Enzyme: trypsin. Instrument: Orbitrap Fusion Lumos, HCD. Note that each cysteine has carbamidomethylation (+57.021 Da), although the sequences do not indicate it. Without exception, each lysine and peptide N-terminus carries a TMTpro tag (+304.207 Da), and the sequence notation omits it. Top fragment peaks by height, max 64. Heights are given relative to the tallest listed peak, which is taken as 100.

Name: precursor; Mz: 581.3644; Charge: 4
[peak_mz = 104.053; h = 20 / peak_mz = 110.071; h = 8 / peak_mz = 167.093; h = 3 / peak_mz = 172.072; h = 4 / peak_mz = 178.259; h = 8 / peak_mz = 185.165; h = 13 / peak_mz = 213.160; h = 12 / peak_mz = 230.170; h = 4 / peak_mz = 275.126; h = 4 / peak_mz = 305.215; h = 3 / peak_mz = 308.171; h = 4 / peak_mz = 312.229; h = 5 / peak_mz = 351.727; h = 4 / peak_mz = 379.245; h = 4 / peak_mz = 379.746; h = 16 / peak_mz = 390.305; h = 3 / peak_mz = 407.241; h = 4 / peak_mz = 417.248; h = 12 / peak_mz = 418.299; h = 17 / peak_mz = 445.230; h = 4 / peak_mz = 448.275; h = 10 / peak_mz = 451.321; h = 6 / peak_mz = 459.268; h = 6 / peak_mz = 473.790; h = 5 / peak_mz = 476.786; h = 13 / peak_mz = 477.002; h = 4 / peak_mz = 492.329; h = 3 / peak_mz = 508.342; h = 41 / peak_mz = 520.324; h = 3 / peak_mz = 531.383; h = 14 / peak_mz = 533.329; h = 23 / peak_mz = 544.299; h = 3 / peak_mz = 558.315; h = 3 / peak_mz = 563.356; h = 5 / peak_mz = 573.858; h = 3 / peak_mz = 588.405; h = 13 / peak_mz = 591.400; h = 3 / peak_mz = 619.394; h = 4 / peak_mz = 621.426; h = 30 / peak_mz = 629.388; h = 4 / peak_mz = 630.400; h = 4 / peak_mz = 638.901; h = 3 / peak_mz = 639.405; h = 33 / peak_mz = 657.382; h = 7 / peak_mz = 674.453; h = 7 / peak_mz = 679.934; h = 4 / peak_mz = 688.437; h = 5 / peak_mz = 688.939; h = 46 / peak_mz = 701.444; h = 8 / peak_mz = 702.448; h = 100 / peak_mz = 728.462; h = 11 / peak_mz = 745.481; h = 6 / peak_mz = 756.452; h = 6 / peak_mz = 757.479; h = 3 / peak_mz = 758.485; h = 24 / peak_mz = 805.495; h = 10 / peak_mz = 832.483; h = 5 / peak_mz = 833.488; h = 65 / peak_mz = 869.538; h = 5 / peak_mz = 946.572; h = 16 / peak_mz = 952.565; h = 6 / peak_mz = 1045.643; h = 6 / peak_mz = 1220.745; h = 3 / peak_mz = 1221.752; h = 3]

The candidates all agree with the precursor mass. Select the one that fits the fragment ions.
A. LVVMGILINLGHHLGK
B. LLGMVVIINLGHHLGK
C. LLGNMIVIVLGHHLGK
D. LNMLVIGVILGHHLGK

LLGNMIVIVLGHHLGK, choice C. A count of matched b and y ions gives 10 for A, 12 for B, 19 for C and 12 for D.

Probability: 0.99
Interpreted peaks: 104.053 -> Imm-M, 110.071 -> Imm-H, 172.072 -> internal GN, 185.165 -> internal IV-CO, 213.160 -> internal IV, 275.126 -> internal HH, 305.215 -> cleaved tag, 308.171 -> internal LGH, 312.229 -> internal VIV, 379.746 -> y_4++, 390.305 -> a_1, 407.241 -> internal VLGH, 418.299 -> b_1, 445.230 -> internal LGHH, 448.275 -> y_5++, 451.321 -> y_1, 476.786 -> y_6++, 508.342 -> y_2, 531.383 -> b_2, 533.329 -> y_7++, 588.405 -> b_3, 621.426 -> y_3, 639.405 -> y_9++, 674.453 -> a_4, 688.939 -> y_10++, 702.448 -> b_4, 745.481 -> y_11++, 758.485 -> y_4, 805.495 -> a_5, 833.488 -> b_5, 946.572 -> b_6, 952.565 -> y_6, 1045.643 -> b_7